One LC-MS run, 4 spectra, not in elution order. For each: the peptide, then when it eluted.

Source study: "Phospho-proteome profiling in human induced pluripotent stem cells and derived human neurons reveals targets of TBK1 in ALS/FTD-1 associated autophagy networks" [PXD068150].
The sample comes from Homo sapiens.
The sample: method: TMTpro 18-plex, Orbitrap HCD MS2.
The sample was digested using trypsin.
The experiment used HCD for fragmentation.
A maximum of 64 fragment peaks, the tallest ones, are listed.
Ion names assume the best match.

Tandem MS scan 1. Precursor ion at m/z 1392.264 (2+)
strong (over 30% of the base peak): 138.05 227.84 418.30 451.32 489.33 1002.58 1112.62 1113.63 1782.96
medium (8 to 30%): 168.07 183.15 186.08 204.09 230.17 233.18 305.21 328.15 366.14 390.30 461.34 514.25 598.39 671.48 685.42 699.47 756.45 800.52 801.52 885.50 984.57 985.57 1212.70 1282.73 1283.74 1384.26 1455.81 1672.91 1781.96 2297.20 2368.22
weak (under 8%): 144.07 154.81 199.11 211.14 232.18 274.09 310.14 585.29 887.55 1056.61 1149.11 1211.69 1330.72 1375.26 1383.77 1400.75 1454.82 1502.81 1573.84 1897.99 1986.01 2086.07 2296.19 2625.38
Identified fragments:
m/z 489.33: b2
m/z 418.30: b1
m/z 1002.58: b7
m/z 1113.63: y8 iso1
m/z 451.32: y1
m/z 1112.62: y8
m/z 390.30: a1
m/z 699.47: b4
m/z 305.21: intact tag
m/z 598.39: y2
m/z 685.42: y3
m/z 885.50: y5
m/z 756.45: y4
m/z 514.25: int PITSD
m/z 800.52: b5
m/z 984.57: y6
m/z 1283.74: y10 iso1
m/z 1781.96: y15
m/z 183.15: int PI-CO
m/z 1282.73: y10
m/z 461.34: a2
m/z 671.48: a4
m/z 328.15: int PTE
m/z 1211.69: y9
m/z 887.55: b6
m/z 1454.82: y12
m/z 1383.77: y11
m/z 310.14: int PTE-H2O
m/z 199.11: int PT
m/z 1400.75: b11
m/z 211.14: int PI
Candidate peptides:
- [TMTpro]-LAPITSDPTEATAVGAVEASFK[TMTpro] (0.99)
Recorded at 200.1 min

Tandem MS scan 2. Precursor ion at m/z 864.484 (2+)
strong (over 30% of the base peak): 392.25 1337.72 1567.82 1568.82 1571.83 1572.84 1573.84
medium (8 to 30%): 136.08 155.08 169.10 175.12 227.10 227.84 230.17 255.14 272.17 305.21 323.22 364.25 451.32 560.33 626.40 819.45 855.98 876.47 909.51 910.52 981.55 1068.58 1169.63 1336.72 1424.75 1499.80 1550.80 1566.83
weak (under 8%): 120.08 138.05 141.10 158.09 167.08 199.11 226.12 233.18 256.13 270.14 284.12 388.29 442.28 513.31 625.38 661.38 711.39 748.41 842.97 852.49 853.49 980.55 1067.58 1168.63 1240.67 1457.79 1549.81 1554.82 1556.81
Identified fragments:
m/z 392.25: b1
m/z 255.14: y2-NH3
m/z 1336.72: y14
m/z 305.21: intact tag
m/z 175.12: y1
m/z 272.17: y2
m/z 626.40: y6
m/z 364.25: a1
m/z 876.47: b7
m/z 819.45: b6
m/z 560.33: b3
m/z 909.51: y9
m/z 226.12: int AGP
m/z 1168.63: y12
m/z 442.28: y4
m/z 661.38: b4
m/z 284.12: int GPE
m/z 1067.58: y11
m/z 980.55: y10
m/z 513.31: y5
m/z 852.49: y8
m/z 270.14: int PAT
m/z 158.09: y1-NH3
m/z 748.41: b5
Candidate peptides:
- [TMTpro]-SPATSAGPELAGLPR (0.99)
Recorded at 136.8 min

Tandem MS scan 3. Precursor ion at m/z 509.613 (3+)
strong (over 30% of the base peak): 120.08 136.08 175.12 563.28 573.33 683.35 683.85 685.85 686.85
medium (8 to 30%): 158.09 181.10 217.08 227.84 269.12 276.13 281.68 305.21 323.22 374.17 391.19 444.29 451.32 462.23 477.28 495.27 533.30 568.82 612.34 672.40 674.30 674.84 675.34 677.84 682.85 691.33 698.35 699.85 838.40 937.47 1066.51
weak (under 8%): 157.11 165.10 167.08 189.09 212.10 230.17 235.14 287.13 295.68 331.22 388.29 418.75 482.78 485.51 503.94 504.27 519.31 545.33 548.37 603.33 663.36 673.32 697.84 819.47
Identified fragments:
m/z 175.12: y1
m/z 120.08: immonium F
m/z 573.33: b2-NH3
m/z 563.28: y5
m/z 838.40: y7
m/z 691.33: y6
m/z 158.09: y1-NH3
m/z 672.40: b3-NH3
m/z 1066.51: y9
m/z 462.23: y4
m/z 937.47: y8
m/z 217.08: int SE
m/z 674.30: y6-NH3
m/z 391.19: y3
m/z 305.21: intact tag
m/z 612.34: b8++
m/z 374.17: y3-NH3
m/z 568.82: b7++
m/z 276.13: int FQ
m/z 533.30: b6++
m/z 819.47: b4-NH3
m/z 482.78: b5++
m/z 504.27: parent-NH3+++ iso1
m/z 603.33: b8-H2O++
m/z 287.13: y2-NH3
m/z 503.94: parent-NH3+++
m/z 295.68: b2++
m/z 189.09: int SE-CO
m/z 673.32: y6-H2O
m/z 418.75: b4++
m/z 157.11: y1-H2O
Candidate peptides:
- [TMTpro]-REVFQTASER (0.99)
Recorded at 89.3 min

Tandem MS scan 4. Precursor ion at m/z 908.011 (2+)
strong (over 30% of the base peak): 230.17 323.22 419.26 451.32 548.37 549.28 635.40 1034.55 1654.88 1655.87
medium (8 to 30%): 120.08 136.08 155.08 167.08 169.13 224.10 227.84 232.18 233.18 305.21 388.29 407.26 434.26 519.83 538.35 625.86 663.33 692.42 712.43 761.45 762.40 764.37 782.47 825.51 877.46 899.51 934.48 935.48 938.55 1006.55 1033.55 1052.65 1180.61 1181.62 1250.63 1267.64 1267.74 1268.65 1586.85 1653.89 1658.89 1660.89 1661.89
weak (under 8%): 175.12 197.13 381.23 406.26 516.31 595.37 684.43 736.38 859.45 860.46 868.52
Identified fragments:
m/z 548.37: y2
m/z 451.32: y1
m/z 1034.55: b8 iso1
m/z 549.28: b2
m/z 635.40: y3
m/z 305.21: intact tag
m/z 935.48: b7 iso1
m/z 934.48: b7
m/z 1033.55: b8
m/z 120.08: immonium F
m/z 764.37: b5
m/z 782.47: y4
m/z 877.46: b6
m/z 434.26: b1
m/z 938.55: y6
m/z 1267.64: b10
m/z 1180.61: b9
m/z 663.33: b4
m/z 736.38: a5
m/z 406.26: a1
m/z 859.45: b6-H2O
Candidate peptides:
- [TMTpro]-EDGGTLGVFSPK[TMTpro] (0.99)
Recorded at 153.5 min